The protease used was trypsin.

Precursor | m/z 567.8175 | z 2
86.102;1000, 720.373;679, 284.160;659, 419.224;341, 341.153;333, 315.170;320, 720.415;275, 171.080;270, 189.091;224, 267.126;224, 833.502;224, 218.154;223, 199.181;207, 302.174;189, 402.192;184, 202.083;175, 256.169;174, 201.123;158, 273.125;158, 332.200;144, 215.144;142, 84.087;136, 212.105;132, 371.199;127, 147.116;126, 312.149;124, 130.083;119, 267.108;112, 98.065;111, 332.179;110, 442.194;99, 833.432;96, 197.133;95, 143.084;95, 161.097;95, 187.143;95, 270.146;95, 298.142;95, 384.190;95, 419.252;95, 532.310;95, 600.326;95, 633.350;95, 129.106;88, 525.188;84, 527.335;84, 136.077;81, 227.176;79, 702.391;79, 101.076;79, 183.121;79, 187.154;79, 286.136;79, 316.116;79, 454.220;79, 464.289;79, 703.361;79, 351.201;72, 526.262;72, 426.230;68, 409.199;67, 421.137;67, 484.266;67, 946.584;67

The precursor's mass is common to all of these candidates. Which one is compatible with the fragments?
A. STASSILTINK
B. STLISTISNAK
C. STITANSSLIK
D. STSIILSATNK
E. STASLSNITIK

Answer: B
Matched b and y ions by option: 3 for A, 11 for B, 5 for C, 5 for D and 3 for E.

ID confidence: 0.99
Fragment matches: 720.373 = y7 | 284.160 = b3-H2O | 419.224 = y4 | 315.170 = y3-NH3 | 171.080 = b2-H2O | 189.091 = b2 | 833.502 = y8 | 218.154 = y2 | 199.181 = internal LI-CO | 302.174 = b3 | 402.192 = y4-NH3 | 202.083 = internal SN | 201.123 = y2-NH3 | 273.125 = internal SNA | 332.200 = y3 | 215.144 = internal TL | 147.116 = y1 | 130.083 = y1-NH3 | 197.133 = internal TL-H2O | 161.097 = a2 | 532.310 = y5 | 633.350 = y6 | 129.106 = y1-H2O | 227.176 = internal LI | 702.391 = y7-H2O | 703.361 = y7-NH3 | 484.266 = b5-H2O | 946.584 = y9